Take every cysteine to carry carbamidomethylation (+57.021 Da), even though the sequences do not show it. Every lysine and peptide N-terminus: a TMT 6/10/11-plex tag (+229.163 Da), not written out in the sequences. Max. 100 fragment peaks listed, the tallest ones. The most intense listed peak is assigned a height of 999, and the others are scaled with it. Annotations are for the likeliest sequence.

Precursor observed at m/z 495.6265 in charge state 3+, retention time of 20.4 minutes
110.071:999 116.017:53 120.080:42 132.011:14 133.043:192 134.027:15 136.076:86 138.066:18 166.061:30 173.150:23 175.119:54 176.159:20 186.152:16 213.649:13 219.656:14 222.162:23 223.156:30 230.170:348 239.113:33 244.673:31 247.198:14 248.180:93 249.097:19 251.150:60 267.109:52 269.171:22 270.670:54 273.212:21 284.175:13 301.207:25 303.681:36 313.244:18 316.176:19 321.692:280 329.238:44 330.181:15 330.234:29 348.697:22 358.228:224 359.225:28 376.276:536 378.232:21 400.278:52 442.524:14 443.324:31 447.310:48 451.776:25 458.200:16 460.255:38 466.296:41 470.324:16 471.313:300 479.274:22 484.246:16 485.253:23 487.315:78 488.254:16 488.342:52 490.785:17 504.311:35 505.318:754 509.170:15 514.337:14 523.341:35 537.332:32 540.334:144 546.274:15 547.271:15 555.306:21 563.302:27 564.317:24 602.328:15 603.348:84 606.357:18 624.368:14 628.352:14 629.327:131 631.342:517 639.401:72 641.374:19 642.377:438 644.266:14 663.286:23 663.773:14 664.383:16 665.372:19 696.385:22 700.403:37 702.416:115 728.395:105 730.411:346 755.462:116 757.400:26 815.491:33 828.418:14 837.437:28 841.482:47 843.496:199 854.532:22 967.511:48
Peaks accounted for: 376.28 (y1) | 505.32 (y2) | 642.38 (y3) | 321.69 (y3^2) | 755.46 (y4) | 378.23 (y4^2) | 854.53 (y5) | 358.23 (b1) | 471.31 (b2) | 631.34 (b3) | 730.41 (b4) | 843.50 (b5) | 490.79 (b6^2) | 555.31 (b7^2) | 624.37 (y3-H2O) | 330.23 (a1) | 603.35 (a3) | 702.42 (a4) | 223.16 (int. LH-CO) | 239.11 (int. HE-CO) | 249.10 (int. HE-H2O) | 251.15 (int. LH) | 267.11 (int. HE) | 110.07 (immonium H) | 133.04 (immonium C(cam)) | 230.17 (tag ion)
Match: QLCVLHEK
Chance of being right: 99%
Molecular formula: C60[13C]8H115N15[15N]2O17S
Calculated monoisotopic mass: 1483.8587 Da
Mass error: -0.7 ppm
Matched intensity: 70%
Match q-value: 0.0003
Protein: Albumin (ALB, P02768)
Species: Homo sapiens
Neutral mass: 1483.858 Da
Peptide ends: one end was not made by the enzyme

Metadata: Sample: Homo sapiens. The peptides result from digestion with trypsin. Peptides were fragmented with HCD and the spectra were recorded on Orbitrap Exploris 480.